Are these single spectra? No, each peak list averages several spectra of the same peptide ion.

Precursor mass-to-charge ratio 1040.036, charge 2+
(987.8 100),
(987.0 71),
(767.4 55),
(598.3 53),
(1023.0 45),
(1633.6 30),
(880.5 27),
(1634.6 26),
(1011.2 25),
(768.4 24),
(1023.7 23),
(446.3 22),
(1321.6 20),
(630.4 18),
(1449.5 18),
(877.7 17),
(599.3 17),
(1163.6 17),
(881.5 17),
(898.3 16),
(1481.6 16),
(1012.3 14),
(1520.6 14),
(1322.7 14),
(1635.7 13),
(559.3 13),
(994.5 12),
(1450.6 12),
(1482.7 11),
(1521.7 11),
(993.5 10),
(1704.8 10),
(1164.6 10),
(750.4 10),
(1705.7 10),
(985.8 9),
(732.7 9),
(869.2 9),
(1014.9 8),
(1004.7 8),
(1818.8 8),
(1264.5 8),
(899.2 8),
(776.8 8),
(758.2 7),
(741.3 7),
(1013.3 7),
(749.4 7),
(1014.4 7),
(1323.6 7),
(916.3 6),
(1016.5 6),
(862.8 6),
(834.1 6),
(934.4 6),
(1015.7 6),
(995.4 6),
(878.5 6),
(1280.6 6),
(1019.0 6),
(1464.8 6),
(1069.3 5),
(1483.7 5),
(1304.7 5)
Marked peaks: 446.3 [y4], 559.3 [y5], 630.4 [y6], 767.4 [y7], 880.5 [y8], 993.5 [y9], 1163.6 [y11], 1264.5 [y12], 1321.6 [y13], 1481.6 [y14], 776.8 [y15^2], 834.1 [y16^2], 877.7 [y17^2], 598.3 [b6], 758.2 [b7], 916.3 [b9], 1449.5 [b14], 1520.6 [b15], 1633.6 [b16], 1704.8 [b17], 1818.8 [b18], 749.4 [y7-H2O], 750.4 [y7-NH3], 1304.7 [y13-NH3], 1464.8 [y14-NH3], 898.3 [b9-H2O], 1069.3 [b11-NH3], 599.3 [b6 iso1], 768.4 [y7 iso1], 881.5 [y8 iso1], 1164.6 [y11 iso1], 1322.7 [y13 iso1], 1450.6 [b14 iso1], 1482.7 [y14 iso1], 1521.7 [b15 iso1], 1634.6 [b16 iso1], 1705.7 [b17 iso1]
Possible peptides:
1. Q[Gln->pyro-Glu]TISNAC[Carbamidomethyl]GTIGLIHAIANNK, 99%
Theoretical neutral mass: 2078.0579 Da; Share of listed intensity explained: 57%; Bond coverage: 15 of 19; Protein match: Ubiquitin carboxyl-terminal hydrolase isozyme L3 (Uchl3, Q91Y78); Residues: 89-108; Order not shown by the fragments: Q1-I3, I10-G11, N19-K20

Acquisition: Biological source: Rattus norvegicus. The data were collected using CID fragmentation. Low-resolution MS/MS; allow 0.5 m/z on fragment masses.